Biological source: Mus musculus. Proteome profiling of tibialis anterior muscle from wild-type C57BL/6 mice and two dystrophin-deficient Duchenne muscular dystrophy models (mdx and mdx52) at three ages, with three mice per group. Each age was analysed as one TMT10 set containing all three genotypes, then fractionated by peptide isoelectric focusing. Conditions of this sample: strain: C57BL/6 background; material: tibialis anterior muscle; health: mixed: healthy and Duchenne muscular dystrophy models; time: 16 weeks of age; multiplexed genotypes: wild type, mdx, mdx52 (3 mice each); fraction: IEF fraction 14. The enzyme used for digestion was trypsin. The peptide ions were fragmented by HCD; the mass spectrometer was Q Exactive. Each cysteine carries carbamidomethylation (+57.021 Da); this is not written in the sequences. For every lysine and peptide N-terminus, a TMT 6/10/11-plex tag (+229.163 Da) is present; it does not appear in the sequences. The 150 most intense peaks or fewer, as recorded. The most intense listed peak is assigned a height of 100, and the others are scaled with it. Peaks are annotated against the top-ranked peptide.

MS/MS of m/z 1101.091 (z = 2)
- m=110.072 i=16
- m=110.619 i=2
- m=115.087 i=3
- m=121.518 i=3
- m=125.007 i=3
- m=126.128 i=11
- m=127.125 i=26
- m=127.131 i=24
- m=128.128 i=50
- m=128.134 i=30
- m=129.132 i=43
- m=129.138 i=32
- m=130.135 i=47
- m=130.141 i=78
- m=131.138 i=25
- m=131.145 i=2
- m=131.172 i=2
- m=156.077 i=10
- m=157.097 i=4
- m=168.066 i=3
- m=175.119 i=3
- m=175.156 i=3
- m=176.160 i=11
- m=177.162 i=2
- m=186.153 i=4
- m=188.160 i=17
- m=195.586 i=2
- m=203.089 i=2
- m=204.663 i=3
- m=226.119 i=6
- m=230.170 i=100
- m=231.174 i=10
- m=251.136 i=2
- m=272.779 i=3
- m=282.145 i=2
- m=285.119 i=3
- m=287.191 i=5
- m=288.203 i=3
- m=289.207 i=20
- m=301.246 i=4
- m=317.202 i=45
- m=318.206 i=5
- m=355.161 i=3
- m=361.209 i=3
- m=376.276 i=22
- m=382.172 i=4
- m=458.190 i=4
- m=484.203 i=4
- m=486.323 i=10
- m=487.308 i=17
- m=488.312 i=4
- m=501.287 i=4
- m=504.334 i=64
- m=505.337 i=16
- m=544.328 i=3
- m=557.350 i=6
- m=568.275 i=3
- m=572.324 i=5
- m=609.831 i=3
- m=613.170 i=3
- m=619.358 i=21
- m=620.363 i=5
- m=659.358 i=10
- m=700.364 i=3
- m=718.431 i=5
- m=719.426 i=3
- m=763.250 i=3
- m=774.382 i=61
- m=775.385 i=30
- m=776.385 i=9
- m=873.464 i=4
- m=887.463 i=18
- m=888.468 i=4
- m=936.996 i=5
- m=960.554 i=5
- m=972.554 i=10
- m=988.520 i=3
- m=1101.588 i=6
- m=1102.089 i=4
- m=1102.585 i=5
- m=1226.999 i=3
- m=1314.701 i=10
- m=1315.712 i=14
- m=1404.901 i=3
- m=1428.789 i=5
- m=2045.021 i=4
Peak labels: y1 +K (376.28); y2 +Q (504.33); y3 +D (619.36); y4 +V (718.43); y6 +EL (960.55); y9 +PQE (1314.70); b1 +S (317.20); b3 +PS (501.29); b4 +A (572.32); b5 +S (659.36); b6 +D (774.38); b7 +L (887.46); y2-18 (486.32); y2-17 (487.31); a1 (289.21); a4 (544.33); int PQ (226.12); int PQE (355.16); int PSASD (458.19); int PQEE (484.20); tag ion (230.17); reporter ion (126.13); reporter ion (127.13); reporter ion (127.13); reporter ion (128.13); reporter ion (128.13); reporter ion (129.13); reporter ion (129.14); reporter ion (130.14); reporter ion (130.14); reporter ion (131.14); reporter ion (131.15); tag ion iso1 (231.17); b1 iso1 (318.21); y2-17 iso1 (488.31); y2 iso1 (505.34); y3 iso1 (620.36); b6 iso1 (775.39); b6 iso2 (776.39); b7 iso1 (888.47); y9 iso1 (1315.71)
What it could be:
#1 SPSASDLPQEELVDQK (prob. 0.99)
Formula: C89[13C]8H159N21[15N]2O34 | Monoisotopic mass: 2200.1629 Da | Bonds covered: 11 of 15 | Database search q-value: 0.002 | Source protein: Complement factor I (Cfi, Q61129) | Protein positions: 20-35 | Neutral mass: 2200.167 Da | Residues the ladder does not order: P2-S3, P8-E10, E11-L12